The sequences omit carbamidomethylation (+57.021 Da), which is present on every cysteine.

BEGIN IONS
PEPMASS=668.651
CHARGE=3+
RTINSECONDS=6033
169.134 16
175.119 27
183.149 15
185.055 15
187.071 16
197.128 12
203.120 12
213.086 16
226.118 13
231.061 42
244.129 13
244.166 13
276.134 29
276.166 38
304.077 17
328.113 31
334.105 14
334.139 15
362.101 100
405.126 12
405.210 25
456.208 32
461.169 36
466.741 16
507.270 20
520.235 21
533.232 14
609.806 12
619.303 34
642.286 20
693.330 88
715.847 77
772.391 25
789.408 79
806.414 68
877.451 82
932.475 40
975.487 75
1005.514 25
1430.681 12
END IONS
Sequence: DDMVIPDDKWGIVDETR, confident, 99%
Chemical formula: C86H134N22O31S
Cleavages seen: 12 of 16
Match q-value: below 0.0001
Protein: DNA-directed RNA polymerase subunit beta' (rpoC, Q5LMQ6)
Position in protein: 643-659
Measured neutral mass: 2002.931 Da
Assigned peaks:
y1 175.12
int. PD 213.09
b2 231.06
int. DK 244.13
y2 276.17
int. PDD 328.11
a3 334.11
b3 362.10
y3 405.21
int. PDDK 456.21
b4 461.17
y4 520.24
y10 2+ 609.81
y5 619.30
int. PDDKW 642.29
y12 2+ 715.85
y13 2+ 772.39
y7 789.41
y8 975.49
y12 1430.68

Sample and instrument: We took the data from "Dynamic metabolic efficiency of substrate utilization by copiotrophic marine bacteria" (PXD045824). The study covers Alteromonas macleodii and Ruegeria pomeroyi DSS-3. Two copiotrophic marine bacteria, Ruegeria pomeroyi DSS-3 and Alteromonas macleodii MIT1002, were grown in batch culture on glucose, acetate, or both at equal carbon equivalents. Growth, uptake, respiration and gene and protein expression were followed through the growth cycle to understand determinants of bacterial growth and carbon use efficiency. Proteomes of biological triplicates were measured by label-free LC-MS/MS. Sample conditions: strain: DSS-3; material: cells; medium: acetate. The proteins were cleaved with trypsin. Mass spectrometer used: Orbitrap Fusion.